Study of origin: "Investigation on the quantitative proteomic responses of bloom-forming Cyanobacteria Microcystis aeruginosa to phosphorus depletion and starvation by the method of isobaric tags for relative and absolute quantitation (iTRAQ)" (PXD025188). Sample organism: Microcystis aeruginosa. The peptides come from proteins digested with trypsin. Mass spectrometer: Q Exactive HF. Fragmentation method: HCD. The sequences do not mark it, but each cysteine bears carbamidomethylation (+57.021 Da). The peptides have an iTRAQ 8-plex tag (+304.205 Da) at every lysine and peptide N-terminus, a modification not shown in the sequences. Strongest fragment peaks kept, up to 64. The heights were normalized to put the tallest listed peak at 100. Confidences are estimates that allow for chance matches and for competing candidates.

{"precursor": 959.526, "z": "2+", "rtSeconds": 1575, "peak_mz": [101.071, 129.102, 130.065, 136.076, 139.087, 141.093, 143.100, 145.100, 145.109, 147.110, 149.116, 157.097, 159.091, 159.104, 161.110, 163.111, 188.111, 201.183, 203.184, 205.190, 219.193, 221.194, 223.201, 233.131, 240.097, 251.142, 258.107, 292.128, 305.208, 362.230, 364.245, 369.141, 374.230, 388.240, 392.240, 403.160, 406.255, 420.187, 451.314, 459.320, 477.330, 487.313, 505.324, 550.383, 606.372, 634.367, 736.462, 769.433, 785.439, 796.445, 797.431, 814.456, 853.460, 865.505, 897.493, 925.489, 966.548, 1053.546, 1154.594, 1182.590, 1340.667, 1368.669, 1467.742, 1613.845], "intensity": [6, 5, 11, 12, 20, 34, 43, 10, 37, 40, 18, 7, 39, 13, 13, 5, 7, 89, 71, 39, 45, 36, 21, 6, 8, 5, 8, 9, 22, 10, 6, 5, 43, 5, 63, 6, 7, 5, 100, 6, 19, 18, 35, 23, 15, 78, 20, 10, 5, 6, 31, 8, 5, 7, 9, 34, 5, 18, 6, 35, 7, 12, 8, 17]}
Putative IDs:
1. SLEYQQEWVK [high, 99%]
Elemental formula: C74[13C]14H136N20[15N]2O25 | Monoisotopic mass: 1917.0457 Da | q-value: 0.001 | Protein match: Thylakoid-associated protein (MAE_21600, B0JFX7) | Position in protein: 44-53 | Species: Microcystis aeruginosa | Neutral mass: 1917.037 Da | Stretches of unproven order: none
Matched peaks: 101.071 [Imm-Q] | 136.076 [Imm-Y] | 159.091 [Imm-W] | 240.097 [QE-H2O internal] | 258.107 [QE internal] | 292.128 [YQ internal] | 305.208 [cleaved tag] | 364.245 [a1] | 392.240 [b1] | 420.187 [YQQ internal] | 451.314 [y1] | 477.330 [a2] | 487.313 [b2-H2O] | 505.324 [b2] | 550.383 [y2] | 606.372 [a3] | 634.367 [b3] | 736.462 [y3] | 769.433 [a4] | 797.431 [b4] | 865.505 [y4] | 897.493 [a5] | 925.489 [b5] | 1053.546 [b6] | 1154.594 [a7] | 1182.590 [b7] | 1340.667 [a8] | 1368.669 [b8] | 1467.742 [b9]